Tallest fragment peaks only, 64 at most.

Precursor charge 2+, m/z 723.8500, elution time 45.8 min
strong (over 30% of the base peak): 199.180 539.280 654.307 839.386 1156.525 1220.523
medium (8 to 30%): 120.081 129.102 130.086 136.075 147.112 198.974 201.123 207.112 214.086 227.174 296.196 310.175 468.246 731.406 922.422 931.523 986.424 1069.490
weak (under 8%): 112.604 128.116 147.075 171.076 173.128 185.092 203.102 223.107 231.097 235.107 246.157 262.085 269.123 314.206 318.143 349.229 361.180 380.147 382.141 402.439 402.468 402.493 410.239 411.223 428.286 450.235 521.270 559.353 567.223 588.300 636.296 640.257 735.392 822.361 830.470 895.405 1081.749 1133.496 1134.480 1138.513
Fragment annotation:
- y1, 147.112
- y2, 310.175
- y3, 411.223
- y4, 468.246
- y5, 539.280
- y6, 654.307
- y8, 839.386
- y9, 986.424
- y10, 1133.496
- y11, 1220.523
- b2, 227.174
- b3, 314.206
- y1-H2O, 129.102
- y1-NH3, 130.086
- y4-H2O, 450.235
- y5-H2O, 521.270
- y6-H2O, 636.296
- y8-NH3, 822.361
- y9-CH4SO, 922.422
- y10-CH4SO, 1069.490
- y11-CH4SO, 1156.525
- b3-H2O, 296.196
- a2, 199.180
- int. IS-CO, 173.128
- int. IS, 201.123
- int. SF-CO, 207.112
- int. SF, 235.107
- int. M(+15.99)N, 262.085
- int. SFM(+15.99), 382.141
- imm F, 120.081
- imm Y, 136.075
Peptide: IISFM(+15.99)NADAGTYK
Confidence: very strong
Alternatives: nothing close
Calculated monoisotopic mass: 1445.6861 Da; Matched intensity: 82%; Backbone bonds with an ion: 10 of 12; Neutral mass: 1445.685 Da

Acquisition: Sample origin: Schistosoma mansoni. Conditions of this sample: material: esophageal fragment of adult worm; time: adult, 45 days after mouse infection. Proteolysis: trypsin. Acquisition instrument: Q Exactive HF.